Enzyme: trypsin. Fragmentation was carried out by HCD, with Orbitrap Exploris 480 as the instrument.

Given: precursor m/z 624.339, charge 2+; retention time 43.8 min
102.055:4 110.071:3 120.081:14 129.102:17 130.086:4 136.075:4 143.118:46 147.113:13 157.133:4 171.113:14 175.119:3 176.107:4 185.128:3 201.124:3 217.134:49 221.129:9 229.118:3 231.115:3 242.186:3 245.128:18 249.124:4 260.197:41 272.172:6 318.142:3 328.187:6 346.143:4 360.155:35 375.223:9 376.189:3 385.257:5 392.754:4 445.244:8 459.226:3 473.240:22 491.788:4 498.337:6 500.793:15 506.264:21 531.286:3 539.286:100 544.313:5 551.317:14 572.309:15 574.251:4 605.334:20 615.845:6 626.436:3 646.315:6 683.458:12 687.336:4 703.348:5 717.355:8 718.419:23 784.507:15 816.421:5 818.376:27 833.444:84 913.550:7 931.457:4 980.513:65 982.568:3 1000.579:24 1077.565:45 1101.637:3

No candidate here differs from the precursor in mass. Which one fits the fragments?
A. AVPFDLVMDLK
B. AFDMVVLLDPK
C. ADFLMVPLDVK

It's A: AVPFDLVMDLK.

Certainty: 99%
Matched peaks: 147.113 = y1; 260.197 = y2; 375.223 = y3; 506.264 = y4; 605.334 = y5; 718.419 = y6; 833.444 = y7; 980.513 = y8; 1077.565 = y9; 539.286 = y9 2+; 171.113 = b2; 129.102 = y1-H2O; 130.086 = y1-NH3; 242.186 = y2-H2O; 816.421 = y7-NH3; 143.118 = a2; 201.124 = DL-CO internal; 217.134 = PF-CO internal; 229.118 = DL internal; 231.115 = VM internal; 245.128 = PF internal; 328.187 = DLV internal; 346.143 = VMD internal; 360.155 = PFD internal; 376.189 = FDL internal; 459.226 = VPFD internal; 473.240 = PFDL internal; 572.309 = PFDLV internal; 703.348 = PFDLVM internal; 120.081 = F immonium